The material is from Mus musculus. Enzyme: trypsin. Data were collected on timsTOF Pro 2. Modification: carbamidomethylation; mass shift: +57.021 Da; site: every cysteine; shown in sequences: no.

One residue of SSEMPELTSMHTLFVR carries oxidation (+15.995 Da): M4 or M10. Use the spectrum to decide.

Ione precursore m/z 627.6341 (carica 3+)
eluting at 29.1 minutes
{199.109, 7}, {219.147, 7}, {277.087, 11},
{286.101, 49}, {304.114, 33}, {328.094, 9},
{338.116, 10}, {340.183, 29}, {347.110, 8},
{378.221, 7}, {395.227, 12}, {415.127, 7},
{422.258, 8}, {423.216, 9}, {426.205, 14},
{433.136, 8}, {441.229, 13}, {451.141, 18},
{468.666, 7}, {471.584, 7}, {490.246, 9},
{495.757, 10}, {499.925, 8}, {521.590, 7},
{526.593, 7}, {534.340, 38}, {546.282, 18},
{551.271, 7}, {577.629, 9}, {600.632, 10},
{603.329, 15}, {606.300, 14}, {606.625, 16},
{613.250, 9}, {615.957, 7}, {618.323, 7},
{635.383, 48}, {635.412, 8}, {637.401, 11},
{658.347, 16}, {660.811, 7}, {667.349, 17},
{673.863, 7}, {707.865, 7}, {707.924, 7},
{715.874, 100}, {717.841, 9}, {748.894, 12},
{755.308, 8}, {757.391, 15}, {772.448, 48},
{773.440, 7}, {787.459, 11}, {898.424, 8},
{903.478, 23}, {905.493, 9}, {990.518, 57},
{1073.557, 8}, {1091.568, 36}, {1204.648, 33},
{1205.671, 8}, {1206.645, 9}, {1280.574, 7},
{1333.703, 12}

Modification at M4 explains y12^2 at 715.874, y8 at 990.518 and y9 at 1091.568; modification at M10 does not. Modified at M4: SSEM(ox)PELTSMHTLFVR.

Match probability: 99%
Annotation: [(286.101, "b3-H2O"), (304.114, "b3"), (378.221, "y6-NH3^2"), (433.136, "b4-H2O"), (451.141, "b4"), (495.757, "y8^2"), (526.593, "y13^3"), (534.340, "y4"), (546.282, "y9^2"), (606.300, "precursor-CH4SO^3"), (635.383, "y5"), (658.347, "y11-H2O^2"), (667.349, "y11^2"), (715.874, "y12^2"), (772.448, "y6"), (903.478, "y7"), (990.518, "y8"), (1073.557, "y9-H2O"), (1091.568, "y9"), (1204.648, "y10"), (1333.703, "y11")]